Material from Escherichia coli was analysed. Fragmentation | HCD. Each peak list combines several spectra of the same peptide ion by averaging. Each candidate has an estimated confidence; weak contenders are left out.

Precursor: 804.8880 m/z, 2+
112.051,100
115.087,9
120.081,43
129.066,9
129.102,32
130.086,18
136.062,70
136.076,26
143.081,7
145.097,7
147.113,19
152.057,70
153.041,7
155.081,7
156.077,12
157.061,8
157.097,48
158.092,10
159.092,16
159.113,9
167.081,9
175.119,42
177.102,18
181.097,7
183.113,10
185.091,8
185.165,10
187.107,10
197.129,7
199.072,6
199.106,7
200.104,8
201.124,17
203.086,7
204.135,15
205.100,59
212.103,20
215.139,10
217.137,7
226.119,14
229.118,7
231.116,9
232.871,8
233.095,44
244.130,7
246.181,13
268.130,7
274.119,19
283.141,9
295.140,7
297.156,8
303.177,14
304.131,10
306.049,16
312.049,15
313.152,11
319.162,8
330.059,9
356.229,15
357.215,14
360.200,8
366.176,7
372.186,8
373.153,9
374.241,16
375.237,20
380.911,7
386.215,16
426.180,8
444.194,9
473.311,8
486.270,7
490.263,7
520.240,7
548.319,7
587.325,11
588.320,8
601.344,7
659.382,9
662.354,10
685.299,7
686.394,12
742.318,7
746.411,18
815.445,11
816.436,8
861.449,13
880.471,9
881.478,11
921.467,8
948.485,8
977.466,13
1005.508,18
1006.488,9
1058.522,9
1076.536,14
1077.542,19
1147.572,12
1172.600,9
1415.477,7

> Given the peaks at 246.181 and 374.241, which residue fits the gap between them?
Difference 128.060, in line with glutamine (Q) (residue mass 128.059).

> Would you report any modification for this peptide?
Yes. Modification list: deamidation on N10.

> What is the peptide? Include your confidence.
TMASAAAGSN(deam)SWVQVK 0.99

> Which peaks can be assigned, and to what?
- y1-18, 129.10
- y1-17, 130.09
- y1, 147.11
- imm W, 159.09
- int. AAG, 200.10
- a2, 205.10
- b2, 233.10
- y2, 246.18
- b3, 304.13
- y3-18, 356.23
- y3-17, 357.22
- b4-18, 373.15
- y3, 374.24
- b5-18, 444.19
- y4, 473.31
- y5, 659.38
- y6, 746.41
- y7, 861.45
- y8, 948.49
- y9, 1005.51
- y10-18, 1058.52
- y10, 1076.54
- y10 13C, 1077.54
- y11, 1147.57

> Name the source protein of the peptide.
tRNA (guanosine(18)-2'-O)-methyltransferase (trmH, P0AGJ2), residues 59 to 74.

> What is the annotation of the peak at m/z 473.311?
Peak m/z 473.311 -> y4: the last 4 residues (VQVK), charge 1+.

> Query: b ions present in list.
b2 and b3.

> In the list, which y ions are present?
y1, y2, y3, y4, y5, y6, y7, y8, y9, y10 and y11.